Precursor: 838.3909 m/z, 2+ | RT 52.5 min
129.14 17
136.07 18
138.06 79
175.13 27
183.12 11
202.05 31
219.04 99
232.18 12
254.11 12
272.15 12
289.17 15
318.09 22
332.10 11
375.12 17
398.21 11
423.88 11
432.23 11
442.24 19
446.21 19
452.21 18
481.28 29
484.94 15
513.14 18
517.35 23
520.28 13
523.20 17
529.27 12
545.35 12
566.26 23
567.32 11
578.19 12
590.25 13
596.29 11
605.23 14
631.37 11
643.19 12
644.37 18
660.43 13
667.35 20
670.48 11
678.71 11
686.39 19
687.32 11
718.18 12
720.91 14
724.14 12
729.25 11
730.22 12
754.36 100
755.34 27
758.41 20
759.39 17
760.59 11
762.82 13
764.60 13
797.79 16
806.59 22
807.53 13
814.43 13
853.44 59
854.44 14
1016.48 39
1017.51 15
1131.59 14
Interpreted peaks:
175.13	y(1)
289.17	y(2)
452.21	y(3)
566.26	y(4)
667.35	y(5)
754.36	y(6)
853.44	y(7)
1016.48	y(8)
1131.59	y(9)
219.04	b(2)
318.09	b(3)
375.12	b(4)
432.23	b(5)
545.35	b(6)
660.43	b(7)
272.15	y(2)-NH3
517.35	a(6)
136.07	imm(Y)
567.32	y(4) M+1
755.34	y(6) M+1
854.44	y(7) M+1
1017.51	y(8) M+1
Sequence: AM(ox)VGGLDYVSTNYNR
Confidence: 0.99
Elemental formula: C71H110N20O25S
Theoretical neutral mass: 1674.7672 Da
Cleavages seen: 13 of 14
Neutral mass: 1674.767 Da
Stretches of unproven order: A1-M2

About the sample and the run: Organisms in this study: Rhizobium sp. Leaf68 and Sphingomonas sp. Leaf257. The protease here was trypsin. MS/MS on Orbitrap Fusion, fragmentation by HCD. Fragment masses are of low resolution, good to about 0.5 m/z.